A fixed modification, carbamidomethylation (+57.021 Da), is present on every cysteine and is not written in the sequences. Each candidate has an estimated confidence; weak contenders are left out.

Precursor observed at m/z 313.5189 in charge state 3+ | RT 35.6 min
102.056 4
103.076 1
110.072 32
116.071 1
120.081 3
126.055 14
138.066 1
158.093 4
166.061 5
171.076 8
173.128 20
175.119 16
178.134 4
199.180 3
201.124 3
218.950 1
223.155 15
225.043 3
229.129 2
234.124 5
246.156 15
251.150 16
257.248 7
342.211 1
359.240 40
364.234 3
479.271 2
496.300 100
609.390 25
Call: ESLLHIAR
Est. probability: 99%
Elemental formula: C41H71N13O12 | Monoisotopic mass: 937.5345 Da | Intensity explained: 84% | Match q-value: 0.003 | Protein: MotB (motB, Q56332) | Location: 139-146 | Neutral mass: 937.535 Da
Annotated peaks:
102.056  a1
110.072  Imm-H
158.093  y1-NH3
173.128  int(SL-CO)
175.119  y1
201.124  int(SL)
223.155  int(LH-CO)
229.129  y2-NH3
246.156  y2
251.150  int(LH)
342.211  y3-NH3
359.240  y3
364.234  int(LLH)
479.271  y4-NH3
496.300  y4
609.390  y5

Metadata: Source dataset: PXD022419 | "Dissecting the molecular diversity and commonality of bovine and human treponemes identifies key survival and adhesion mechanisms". Experimental condition: material: cell pellet. The proteins underwent trypsin digestion. Source instrument: Q Exactive.